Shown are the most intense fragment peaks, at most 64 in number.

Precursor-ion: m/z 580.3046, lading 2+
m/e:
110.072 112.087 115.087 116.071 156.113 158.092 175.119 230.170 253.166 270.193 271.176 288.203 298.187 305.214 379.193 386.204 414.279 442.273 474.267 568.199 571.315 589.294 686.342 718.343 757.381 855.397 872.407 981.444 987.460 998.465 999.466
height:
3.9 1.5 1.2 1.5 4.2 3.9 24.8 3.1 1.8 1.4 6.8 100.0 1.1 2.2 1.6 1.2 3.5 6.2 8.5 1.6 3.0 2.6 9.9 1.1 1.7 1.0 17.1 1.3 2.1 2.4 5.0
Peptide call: (+304.21)-HEDADIR
P(correct): 99%
Mods: a TMTpro tag on the N-terminus | Molecular formula: C42[13C]7H79N13[15N]2O17 | Share of listed intensity explained: 88% | Bond coverage: 6 of 6 | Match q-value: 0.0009 | Source protein: Beta-glucuronidase (GUSB, P08236) | Position in protein: 351-357 | Species: Homo sapiens
Ions assigned:
m/z 288.20: y(2)+
m/z 175.12: y(1)+
m/z 872.41: b(5)+
m/z 686.34: b(3)+
m/z 474.27: y(4)+
m/z 271.18: y(2)-NH3+
m/z 442.27: b(1)+
m/z 158.09: y(1)-NH3+
m/z 110.07: H immonium
m/z 414.28: a(1)+
m/z 571.32: b(2)+
m/z 589.29: y(5)+
m/z 305.21: cleaved tag
m/z 757.38: b(4)+
m/z 379.19: b(4)++
m/z 112.09: R-NH3 immonium
m/z 270.19: y(2)-H2O+
m/z 386.20: y(3)-NH3+
m/z 718.34: y(6)+

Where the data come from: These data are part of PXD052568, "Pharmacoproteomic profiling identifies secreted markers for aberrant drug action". Taxon: Homo sapiens. The study profiled the effects of 46 drugs and 8 tool compounds with different levels of liver-injury concern on the secretome of HepaRG hepatocyte-like cells, using TMT-based proteomics. Intracellular thermal proteome profiling was used to link dysregulated mechanisms to extracellular markers. Proteins were proteolysed with trypsin.